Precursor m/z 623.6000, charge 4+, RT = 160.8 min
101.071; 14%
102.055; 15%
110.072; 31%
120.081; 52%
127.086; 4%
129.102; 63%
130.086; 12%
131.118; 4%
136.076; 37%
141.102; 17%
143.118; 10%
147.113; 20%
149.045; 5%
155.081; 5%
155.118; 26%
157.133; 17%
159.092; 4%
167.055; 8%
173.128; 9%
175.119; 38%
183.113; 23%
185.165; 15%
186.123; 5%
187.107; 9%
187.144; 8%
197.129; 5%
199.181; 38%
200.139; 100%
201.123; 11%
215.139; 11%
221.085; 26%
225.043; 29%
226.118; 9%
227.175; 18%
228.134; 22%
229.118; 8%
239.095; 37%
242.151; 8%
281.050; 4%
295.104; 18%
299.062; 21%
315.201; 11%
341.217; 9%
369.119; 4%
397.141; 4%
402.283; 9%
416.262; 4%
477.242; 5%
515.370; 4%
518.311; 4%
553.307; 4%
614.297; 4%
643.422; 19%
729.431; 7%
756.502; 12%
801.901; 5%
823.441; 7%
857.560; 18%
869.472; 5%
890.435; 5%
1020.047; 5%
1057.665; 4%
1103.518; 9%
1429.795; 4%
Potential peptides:
1) NILLVSDGHLQDESLTLQLVKR (90%)
PTMs: none; Molecular formula: C109H187N31O35; Protein match: Protein mono-ADP-ribosyltransferase PARP4 (PARP4, Q9UKK3); Position in protein: 971-992; Organism: Homo sapiens; Observed mass: 2490.371 Da
Interpreted peaks:
- Imm-Q, 101.071
- Imm-E, 102.055
- Imm-H, 110.072
- y1, 175.119
- a2, 200.139
- b2, 228.134
- b3, 341.217
- y3, 402.283
- y4, 515.370
- y5, 643.422
- y6, 756.502
- y7, 857.560
- y9, 1057.665
- y12, 1429.795

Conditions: Organism of origin: Homo sapiens. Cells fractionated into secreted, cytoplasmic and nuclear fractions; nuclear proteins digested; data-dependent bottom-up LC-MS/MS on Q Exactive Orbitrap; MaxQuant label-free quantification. The sample: material: primary fibroblasts; treatment: untreated control; extract: nuclear protein fraction; method: LC-MS/MS Q Exactive, data-dependent, label-free. Protein cleavage by trypsin. Fragmentation method: HCD.